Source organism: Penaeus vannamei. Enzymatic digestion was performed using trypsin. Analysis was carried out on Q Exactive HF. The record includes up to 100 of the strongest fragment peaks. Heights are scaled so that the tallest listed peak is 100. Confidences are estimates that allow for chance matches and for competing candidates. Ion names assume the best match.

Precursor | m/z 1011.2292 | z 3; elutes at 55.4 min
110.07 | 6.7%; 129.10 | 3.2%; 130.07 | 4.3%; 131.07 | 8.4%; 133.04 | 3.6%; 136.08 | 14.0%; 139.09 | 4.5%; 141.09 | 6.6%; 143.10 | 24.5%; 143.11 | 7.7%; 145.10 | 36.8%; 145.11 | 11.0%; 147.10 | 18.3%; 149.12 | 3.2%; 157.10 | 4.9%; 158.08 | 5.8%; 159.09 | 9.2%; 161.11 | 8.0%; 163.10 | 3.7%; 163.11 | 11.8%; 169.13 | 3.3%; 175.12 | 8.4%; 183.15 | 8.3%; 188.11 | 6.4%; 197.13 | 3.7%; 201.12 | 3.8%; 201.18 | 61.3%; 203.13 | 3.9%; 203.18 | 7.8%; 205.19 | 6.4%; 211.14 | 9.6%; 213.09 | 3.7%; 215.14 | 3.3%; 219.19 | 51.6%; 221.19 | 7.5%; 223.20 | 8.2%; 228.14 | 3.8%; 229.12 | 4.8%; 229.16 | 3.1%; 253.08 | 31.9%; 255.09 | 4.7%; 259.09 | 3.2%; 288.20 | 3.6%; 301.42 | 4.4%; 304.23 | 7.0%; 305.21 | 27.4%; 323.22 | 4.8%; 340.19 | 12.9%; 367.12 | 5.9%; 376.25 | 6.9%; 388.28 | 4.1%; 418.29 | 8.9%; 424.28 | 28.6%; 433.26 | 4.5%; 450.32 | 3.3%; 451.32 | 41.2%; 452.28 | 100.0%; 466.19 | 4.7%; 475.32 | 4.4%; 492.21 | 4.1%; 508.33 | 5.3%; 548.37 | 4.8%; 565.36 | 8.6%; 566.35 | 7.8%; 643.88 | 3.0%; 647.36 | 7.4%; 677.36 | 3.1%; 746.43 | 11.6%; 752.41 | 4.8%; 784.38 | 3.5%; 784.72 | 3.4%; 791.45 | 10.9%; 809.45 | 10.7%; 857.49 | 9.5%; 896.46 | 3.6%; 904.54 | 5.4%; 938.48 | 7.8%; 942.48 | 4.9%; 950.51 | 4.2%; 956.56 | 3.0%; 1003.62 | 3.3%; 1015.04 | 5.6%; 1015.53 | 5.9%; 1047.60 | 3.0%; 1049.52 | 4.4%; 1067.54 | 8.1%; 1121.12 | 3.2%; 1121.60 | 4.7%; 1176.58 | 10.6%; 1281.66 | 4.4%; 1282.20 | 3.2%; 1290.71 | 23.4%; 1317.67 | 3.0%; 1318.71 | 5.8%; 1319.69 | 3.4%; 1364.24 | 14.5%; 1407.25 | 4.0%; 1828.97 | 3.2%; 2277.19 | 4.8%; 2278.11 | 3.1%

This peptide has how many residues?
It contains 18 residues.

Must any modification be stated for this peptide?
Yes, namely an iTRAQ 8-plex tag on the N-terminus, an iTRAQ 8-plex tag on K12 and an iTRAQ 8-plex tag on K18.

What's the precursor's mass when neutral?
(m/z − 1.00728) × 3 = 3030.666 Da.

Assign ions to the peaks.
mz,ion
159.09,imm. W
305.21,cleaved tag
340.19,int PLE
424.28,a1+
451.32,y1+
452.28,b1+
566.35,y2+
752.41,y3+
791.45,b4+
809.45,y4+
857.49,y9++
904.54,b5+
938.48,y5+
950.51,y11++
1003.62,b6+
1015.04,y12++
1047.60,b13++
1049.52,y6-H2O+
1067.54,y6+
1121.12,y14++
1282.20,b17-H2O++
1290.71,y17++
1318.71,b9+
1828.97,y10+

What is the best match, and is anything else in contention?
(itraq8)-FPLELVEADLTK(itraq8)EEGWDK(itraq8), 99%

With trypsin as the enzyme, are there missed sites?
Yes: after K12 (1 in all).

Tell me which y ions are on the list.
y1, y2, y3, y4, y5, y6, y9, y10, y11, y12, y14 and y17.